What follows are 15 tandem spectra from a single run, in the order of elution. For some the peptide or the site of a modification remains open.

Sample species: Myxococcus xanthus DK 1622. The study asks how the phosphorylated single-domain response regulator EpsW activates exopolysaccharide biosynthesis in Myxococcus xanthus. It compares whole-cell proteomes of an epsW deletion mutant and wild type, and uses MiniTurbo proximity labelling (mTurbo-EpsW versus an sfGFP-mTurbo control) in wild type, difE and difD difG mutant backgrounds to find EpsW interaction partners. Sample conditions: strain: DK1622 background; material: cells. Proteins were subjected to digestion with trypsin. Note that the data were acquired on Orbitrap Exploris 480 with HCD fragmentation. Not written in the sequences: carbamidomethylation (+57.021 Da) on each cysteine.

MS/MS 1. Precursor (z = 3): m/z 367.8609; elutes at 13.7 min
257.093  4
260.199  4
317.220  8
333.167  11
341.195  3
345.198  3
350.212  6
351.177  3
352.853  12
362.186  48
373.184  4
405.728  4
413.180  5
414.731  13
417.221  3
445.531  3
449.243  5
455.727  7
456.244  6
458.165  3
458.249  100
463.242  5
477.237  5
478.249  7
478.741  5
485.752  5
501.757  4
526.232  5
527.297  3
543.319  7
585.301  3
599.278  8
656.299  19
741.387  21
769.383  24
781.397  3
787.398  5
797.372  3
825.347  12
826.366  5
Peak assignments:
  260.199 y2+
  317.220 y3+
  543.319 y5+
  350.212 y6++
  414.731 y7++
  458.249 y8++
  405.728 y7-H2O++
  449.243 y8-H2O++
  825.347 b7-NH3+
  413.180 b7-NH3++
  362.186 precursor-NH3+++
  373.184 int SER
Rank 1: WSERPEGLK
Est. probability: 99%

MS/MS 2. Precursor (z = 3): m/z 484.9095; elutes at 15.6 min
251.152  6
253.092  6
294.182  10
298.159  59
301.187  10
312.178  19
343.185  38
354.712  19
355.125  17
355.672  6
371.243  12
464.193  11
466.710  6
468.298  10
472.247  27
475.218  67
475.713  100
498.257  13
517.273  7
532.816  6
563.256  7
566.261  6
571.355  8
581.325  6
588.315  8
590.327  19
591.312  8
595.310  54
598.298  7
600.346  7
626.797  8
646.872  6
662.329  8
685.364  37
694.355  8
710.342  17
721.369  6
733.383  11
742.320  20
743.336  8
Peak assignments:
  626.797 y11++
Rank 1: TVAAASYEEMRPK
Est. probability: 60%

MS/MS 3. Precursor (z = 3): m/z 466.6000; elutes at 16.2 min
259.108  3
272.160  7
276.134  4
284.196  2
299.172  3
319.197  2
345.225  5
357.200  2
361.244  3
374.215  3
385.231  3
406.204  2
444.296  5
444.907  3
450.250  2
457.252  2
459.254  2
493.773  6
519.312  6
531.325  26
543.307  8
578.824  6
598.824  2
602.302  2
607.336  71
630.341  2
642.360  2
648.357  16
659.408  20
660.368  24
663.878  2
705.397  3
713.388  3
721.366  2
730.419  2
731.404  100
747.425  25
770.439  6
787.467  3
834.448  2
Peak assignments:
  406.204 y4+
  493.773 y9++
  543.307 y10++
  578.824 y11++
  607.336 y12++
  663.878 y13++
  598.824 y12-NH3++
Rank 1: ALGAVVRPVESGSR
Est. probability: 90%
Further peaks fit a co-eluting peptide: SIAESVVAR [z=2] - b3+ 272.160, y3+ 345.225, y5+ 531.325, y6+ 660.368, y7+ 731.404

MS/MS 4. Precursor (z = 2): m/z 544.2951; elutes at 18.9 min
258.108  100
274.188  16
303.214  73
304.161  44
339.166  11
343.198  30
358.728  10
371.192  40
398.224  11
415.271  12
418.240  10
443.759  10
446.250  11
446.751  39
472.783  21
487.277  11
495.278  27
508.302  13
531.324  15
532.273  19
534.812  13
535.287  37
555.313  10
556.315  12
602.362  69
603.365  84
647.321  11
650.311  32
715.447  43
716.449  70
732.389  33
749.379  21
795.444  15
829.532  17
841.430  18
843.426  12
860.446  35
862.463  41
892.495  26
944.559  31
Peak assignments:
  304.161 y2+
  532.273 y4+
  732.389 y6+
  860.446 y7+
  843.426 y7-NH3+
  339.166 b3-NH3+
  535.287 precursor-H2O++
Rank 1: QVQSILDER
Est. probability: 90%
Further peaks fit a co-eluting peptide: AADLIALDKR [z=2] - b3+ 258.108, y2+ 303.214, b4+ 371.192, y3+ 418.240, y4+ 531.324, b6+ 555.313, y5+ 602.362, y6+ 715.447

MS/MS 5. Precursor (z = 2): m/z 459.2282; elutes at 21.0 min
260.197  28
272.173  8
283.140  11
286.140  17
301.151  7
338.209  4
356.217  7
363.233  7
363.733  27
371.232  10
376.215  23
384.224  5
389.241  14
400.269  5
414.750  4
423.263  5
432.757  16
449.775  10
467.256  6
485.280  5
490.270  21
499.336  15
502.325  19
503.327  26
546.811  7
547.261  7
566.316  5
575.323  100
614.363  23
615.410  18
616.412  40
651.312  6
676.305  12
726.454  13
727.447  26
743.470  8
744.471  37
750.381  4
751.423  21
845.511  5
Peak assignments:
  547.261 y4+
  676.305 y5+
Rank 1: AGLEDAWR
Est. probability: 90%
Further peaks fit a co-eluting peptide: ATQIIELK [z=2] - y2+ 260.197, b3+ 301.151, y3+ 389.241, y4+ 502.325, y5+ 615.410, y6+ 743.470

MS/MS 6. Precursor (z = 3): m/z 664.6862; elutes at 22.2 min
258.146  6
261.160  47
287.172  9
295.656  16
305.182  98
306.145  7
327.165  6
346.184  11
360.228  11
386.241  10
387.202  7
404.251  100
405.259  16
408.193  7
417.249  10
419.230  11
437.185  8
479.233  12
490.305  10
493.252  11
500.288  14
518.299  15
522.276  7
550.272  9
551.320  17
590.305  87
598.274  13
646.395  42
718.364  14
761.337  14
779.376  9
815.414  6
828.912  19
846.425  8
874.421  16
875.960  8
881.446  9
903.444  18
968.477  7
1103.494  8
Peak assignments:
  518.299 y4+
  881.446 y7+
  968.477 y8+
  875.960 y16++
  387.202 y3-H2O+
  500.288 y4-H2O+
  551.320 b6-NH3+
Rank 1: IQAALASQQLSPEHLTER
Est. probability: 60%

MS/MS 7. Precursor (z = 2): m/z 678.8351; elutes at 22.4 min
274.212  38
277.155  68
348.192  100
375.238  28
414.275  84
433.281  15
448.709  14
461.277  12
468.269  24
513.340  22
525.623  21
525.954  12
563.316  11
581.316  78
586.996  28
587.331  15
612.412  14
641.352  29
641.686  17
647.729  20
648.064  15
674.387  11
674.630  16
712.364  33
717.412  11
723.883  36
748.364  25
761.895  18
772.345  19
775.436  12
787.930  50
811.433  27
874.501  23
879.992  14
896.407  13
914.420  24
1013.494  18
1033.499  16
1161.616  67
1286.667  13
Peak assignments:
  914.420 b10+
  1013.494 b11+
  896.407 b10-H2O+
Rank 1: VEAGQGEATAVIDP
Est. probability: 60%
Further peaks fit a co-eluting peptide: LYAIKGEVPEGEHVVPLGK [z=3] - b2+ 277.155, b3+ 348.192, b4+ 461.277, y5+ 513.340, y6+ 612.412, b7+ 775.436, b8+ 874.501, b12+ 1286.667

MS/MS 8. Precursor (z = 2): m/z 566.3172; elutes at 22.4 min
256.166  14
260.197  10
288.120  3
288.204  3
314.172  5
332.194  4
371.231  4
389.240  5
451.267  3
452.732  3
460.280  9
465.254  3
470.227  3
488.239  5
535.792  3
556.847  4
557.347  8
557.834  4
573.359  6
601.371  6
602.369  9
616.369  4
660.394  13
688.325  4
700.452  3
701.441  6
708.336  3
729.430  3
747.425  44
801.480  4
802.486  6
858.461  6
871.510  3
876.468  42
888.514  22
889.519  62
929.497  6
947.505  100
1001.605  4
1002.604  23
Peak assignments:
  260.197 y2+
  389.240 y3+
  460.280 y4+
  573.359 y5+
  660.394 y6+
  747.425 y7+
  876.468 y8+
  947.505 y9+
  256.166 b3+
  371.231 y3-H2O+
  858.461 y8-H2O+
  929.497 y9-H2O+
  465.254 y9-H2O++
  288.120 int AES
  314.172 int LAE
Rank 1: ALAESSLAELK
Est. probability: 99%
Further peaks fit a co-eluting peptide: KISTVAELIR [z=2] - y2+ 288.204, y5+ 601.371, y7+ 801.480, y8+ 888.514, y9+ 1001.605

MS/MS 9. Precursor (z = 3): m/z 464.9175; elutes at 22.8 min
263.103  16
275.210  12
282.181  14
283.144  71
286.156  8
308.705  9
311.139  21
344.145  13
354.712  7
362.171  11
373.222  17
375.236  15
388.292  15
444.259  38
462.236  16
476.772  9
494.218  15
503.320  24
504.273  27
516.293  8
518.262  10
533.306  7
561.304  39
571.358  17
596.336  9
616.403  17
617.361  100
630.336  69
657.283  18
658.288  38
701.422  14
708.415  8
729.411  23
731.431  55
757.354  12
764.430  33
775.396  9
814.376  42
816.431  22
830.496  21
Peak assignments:
  571.358 y5+
  708.415 y6+
  354.712 y6++
  476.772 y8++
Rank 1: PQTNPFHSLVPR
Est. probability: 90%
Further peaks fit a co-eluting peptide: AKFDVVDLDLKK [z=3] - y2+ 275.210, y3+ 388.292, b4+ 462.236, y4+ 503.320, b5+ 561.304, y5+ 616.403, y6+ 731.431, b7+ 775.396, y7+ 830.496

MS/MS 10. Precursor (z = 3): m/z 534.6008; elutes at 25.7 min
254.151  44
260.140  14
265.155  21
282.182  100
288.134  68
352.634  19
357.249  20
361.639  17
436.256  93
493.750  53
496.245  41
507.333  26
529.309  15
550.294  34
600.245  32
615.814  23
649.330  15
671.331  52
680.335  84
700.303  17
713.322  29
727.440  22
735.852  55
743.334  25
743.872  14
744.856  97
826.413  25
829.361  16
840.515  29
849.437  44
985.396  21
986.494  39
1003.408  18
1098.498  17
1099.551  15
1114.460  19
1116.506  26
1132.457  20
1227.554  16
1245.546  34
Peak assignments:
  357.249 y3+
  849.437 y7+
  986.494 y8+
  493.750 y8++
  550.294 y9++
  615.814 y10++
  680.335 y11++
  744.856 y12++
  1245.546 b10+
  671.331 y11-H2O++
  735.852 y12-H2O++
Rank 1: LEEMLHDETFLPK
Est. probability: 99%

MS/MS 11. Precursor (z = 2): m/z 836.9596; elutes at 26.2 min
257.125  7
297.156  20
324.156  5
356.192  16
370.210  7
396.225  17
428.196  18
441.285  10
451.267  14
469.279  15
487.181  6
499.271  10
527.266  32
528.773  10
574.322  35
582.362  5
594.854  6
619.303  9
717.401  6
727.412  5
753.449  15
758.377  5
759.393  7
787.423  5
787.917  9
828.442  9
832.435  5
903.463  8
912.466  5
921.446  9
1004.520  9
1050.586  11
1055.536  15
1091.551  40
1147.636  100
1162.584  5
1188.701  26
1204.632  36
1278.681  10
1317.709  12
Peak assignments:
  717.401 y5+
  832.435 y6+
  903.463 y7+
  1004.520 y8+
  1091.551 y9+
  1204.632 y10+
  1317.709 y11+
  787.423 y14++
  356.192 b4+
  469.279 b5+
  582.362 b6+
  451.267 b5-H2O+
  441.285 a5+
  828.442 precursor-NH3++
  257.125 int GAQ
  370.210 int GAQI
Rank 1: VGAQIISTADEVWKR
Est. probability: 90%
Further peaks fit a co-eluting peptide: VPAQMPPEAPPELVAK [z=2] - b4+ 396.225, b5+ 527.266, y7+ 753.449, b9+ 921.446, y10+ 1050.586, y11+ 1147.636, y12+ 1278.681

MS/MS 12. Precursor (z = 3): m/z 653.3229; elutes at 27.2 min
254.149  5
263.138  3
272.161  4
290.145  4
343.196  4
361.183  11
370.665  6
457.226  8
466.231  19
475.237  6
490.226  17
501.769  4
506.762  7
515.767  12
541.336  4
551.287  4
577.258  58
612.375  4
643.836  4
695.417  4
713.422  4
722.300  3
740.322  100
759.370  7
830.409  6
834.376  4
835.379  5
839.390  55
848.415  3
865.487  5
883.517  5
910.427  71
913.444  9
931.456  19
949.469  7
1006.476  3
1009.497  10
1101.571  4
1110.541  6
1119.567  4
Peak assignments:
  848.415 y8+
  949.469 y9+
  475.237 y9++
  1009.497 b8+
  759.370 y7-H2O+
  830.409 y8-H2O+
  931.456 y9-H2O+
  466.231 y9-H2O++
Rank 1: YYALHTFLTACAGERGK
Est. probability: 60%

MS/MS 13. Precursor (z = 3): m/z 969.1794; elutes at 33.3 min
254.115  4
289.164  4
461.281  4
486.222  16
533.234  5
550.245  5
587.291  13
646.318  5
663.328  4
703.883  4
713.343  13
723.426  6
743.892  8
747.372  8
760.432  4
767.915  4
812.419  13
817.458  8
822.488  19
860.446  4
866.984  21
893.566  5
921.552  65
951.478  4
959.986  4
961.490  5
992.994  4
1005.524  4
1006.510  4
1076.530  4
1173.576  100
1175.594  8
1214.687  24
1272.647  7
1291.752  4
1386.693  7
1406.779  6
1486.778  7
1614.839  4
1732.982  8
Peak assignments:
  289.164 y3+
  533.234 y5+
  646.318 y6+
  747.372 y7+
  860.446 y8+
  961.490 y9+
  1076.530 y10+
  1173.576 y11+
  587.291 y11++
  1272.647 y12+
  1386.693 y13+
  992.994 y19++
  723.426 b7+
  822.488 b8+
  921.552 b9+
  461.281 b9++
  1291.752 b13+
  1406.779 b14+
  703.883 b14++
  760.432 b15++
  817.458 b16++
  1732.982 b17+
  866.984 b17++
  893.566 a9+
  486.222 int PSSVD
Rank 1: RLVAPDAVVPSSVDLNVPDTLTLEDGGR
Est. probability: 99%

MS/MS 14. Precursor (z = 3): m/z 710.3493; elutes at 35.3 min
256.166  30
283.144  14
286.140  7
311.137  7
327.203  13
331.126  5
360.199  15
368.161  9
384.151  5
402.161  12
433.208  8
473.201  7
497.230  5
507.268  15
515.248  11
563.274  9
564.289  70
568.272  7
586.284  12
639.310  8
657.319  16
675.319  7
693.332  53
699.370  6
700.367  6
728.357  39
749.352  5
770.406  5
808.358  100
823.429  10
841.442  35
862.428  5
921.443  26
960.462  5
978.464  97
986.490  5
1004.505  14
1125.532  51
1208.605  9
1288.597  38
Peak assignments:
  360.199 y3+
  507.268 y4+
  564.289 y5+
  693.332 y6+
  808.358 y7+
  921.443 y8+
  978.464 y9+
  1125.532 y10+
  563.274 y10++
  1288.597 y11+
  256.166 b3+
  327.203 b4+
  657.319 b8+
  728.357 b9+
  841.442 b10+
  1004.505 b11+
  1208.605 b13+
  675.319 y6-H2O+
  960.462 y9-H2O+
  639.310 b8-H2O+
  823.429 b10-H2O+
  986.490 b11-H2O+
  700.367 a9+
  283.144 int YF-CO
  286.140 int GLD
  311.137 int YF
  331.126 int SGAD
  368.161 int YFG
  433.208 int FGLD
Rank 1: AALASGADAIYFGLDEGFNAR
Est. probability: 95%

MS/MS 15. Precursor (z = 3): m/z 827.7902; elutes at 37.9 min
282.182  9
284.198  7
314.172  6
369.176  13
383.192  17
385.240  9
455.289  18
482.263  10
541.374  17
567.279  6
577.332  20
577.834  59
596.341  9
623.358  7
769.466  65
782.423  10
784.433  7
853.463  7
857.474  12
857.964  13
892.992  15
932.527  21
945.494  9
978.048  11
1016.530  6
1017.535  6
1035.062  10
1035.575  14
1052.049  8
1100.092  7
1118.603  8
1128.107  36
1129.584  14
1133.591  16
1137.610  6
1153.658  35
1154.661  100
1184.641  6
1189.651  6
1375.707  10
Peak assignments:
  541.374 y5+
  769.466 y7+
  385.240 y7++
  932.527 y8+
  1118.603 y9+
  1189.651 y10+
  1375.707 y12+
  857.474 y15++
  892.992 y16++
  978.048 y18++
  1035.062 y19++
  1128.107 y21++
  1184.641 y22++
  284.198 b3+
  567.279 b6-NH3+
  282.182 int IAP
  596.341 int PLKADA
  623.358 int PMPALL
Rank 1: ILGENGIAPLKADAWYPMPALLK
Est. probability: 99%